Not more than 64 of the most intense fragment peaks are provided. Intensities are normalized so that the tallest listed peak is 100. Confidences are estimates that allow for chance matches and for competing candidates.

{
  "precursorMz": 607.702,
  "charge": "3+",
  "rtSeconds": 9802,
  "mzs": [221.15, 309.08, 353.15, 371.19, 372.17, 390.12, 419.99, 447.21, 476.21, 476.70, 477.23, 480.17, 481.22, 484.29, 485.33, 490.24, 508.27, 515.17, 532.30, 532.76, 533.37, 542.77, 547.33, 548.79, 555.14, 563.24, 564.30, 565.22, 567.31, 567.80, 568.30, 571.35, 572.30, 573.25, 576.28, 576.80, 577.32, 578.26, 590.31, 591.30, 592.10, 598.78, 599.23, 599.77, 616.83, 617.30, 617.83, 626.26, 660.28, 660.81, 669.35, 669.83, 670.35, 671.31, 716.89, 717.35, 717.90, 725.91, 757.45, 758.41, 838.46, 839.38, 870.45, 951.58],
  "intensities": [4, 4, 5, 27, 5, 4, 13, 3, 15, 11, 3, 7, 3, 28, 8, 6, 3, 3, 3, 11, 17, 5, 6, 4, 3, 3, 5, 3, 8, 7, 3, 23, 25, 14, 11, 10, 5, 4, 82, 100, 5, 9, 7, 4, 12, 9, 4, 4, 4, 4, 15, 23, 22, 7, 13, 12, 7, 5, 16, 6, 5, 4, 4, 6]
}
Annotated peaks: 353.15 (y(3)-H2O), 371.19 (y(3)), 372.17 (y(3) M+1), 476.21 (b(6)^2+), 484.29 (y(4)), 485.33 (y(4) M+1), 532.76 (b(7)^2+), 571.35 (y(5)), 576.28 (y(11)^2+ or b(8)^2+), 599.23 (b(2)), 616.83 (b(9)-H2O^2+), 669.83 (b(10)^2+), 670.35 (y(6) or b(3)), 716.89 (b(11)-H2O^2+), 725.91 (b(11)^2+), 757.45 (y(7)), 758.41 (y(7) M+1), 838.46 (b(5)), 870.45 (y(8)), 951.58 (b(6))
Top hit: (tmtpro)-FFAPALISVSLPVR
Confidence in the match: firm
PTMs: a TMTpro tag on the N-terminus
Calculated monoisotopic mass: 1820.0885 Da
Intensity explained: 35%
Bond coverage: 7 of 13
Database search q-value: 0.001
From protein: Centromere protein I (CENPI, Q92674)
Observed mass: 1820.084 Da
Residues whose order the peaks leave open: F1-F2, A3-A5, S8-V9, P12-R14

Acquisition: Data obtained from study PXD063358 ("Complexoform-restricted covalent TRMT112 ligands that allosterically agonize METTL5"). Sampled organism(s): Homo sapiens. Experimental condition: strain: Ramos; material: cells; extract: streptavidin enrichment of probe-labelled proteins (protein-directed ABPP); method: TMT multiplex, MS3, Orbitrap; multiplexed conditions: DMSO or competitors FWG-1A, FWG-1B, FWG-2A, FWG-2B (50 µM, 3 h) followed by alkyne probes FWG-3A, FWG-3B, FWG-4A, FWG-4B (10 µM, 1 h); fraction: 04. Digestion: trypsin. Acquired with CID fragmentation. Fragment masses are of low resolution, good to about 0.5 m/z.